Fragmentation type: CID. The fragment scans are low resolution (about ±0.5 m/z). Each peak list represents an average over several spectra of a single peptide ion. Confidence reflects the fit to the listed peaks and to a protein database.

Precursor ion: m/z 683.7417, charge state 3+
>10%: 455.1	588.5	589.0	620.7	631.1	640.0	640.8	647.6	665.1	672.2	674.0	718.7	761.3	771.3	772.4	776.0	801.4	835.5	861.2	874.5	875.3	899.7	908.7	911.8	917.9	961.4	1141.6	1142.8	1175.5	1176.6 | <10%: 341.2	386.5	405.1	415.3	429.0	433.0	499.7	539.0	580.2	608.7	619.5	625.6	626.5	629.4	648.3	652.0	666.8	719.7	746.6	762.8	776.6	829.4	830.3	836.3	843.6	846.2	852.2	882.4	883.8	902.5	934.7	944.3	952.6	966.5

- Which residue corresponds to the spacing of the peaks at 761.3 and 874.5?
  Difference 113.2, in line with leucine or isoleucine (L/I) (residue mass 113.1).

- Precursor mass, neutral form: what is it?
  The calculation (m/z − 1.00728) × 3 returns 2048.203 Da.

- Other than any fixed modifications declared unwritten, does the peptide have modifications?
  The answer is no.

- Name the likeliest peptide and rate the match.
  KVTGLDFIPGLHPILTLSK
Posterior probability: 99%

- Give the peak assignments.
  588.5 y11++; 640.0 b12++; 718.7 y13++; 761.3 b7; 771.3 y7; 772.4 y7 13C; 776.0 y14++; 801.4 b15++; 861.2 y16++; 874.5 b8; 899.7 b17-H2O++; 908.7 b17++; 911.8 y17++; 961.4 y18++; 1141.6 b11; 1175.5 y11; 1176.6 y11 13C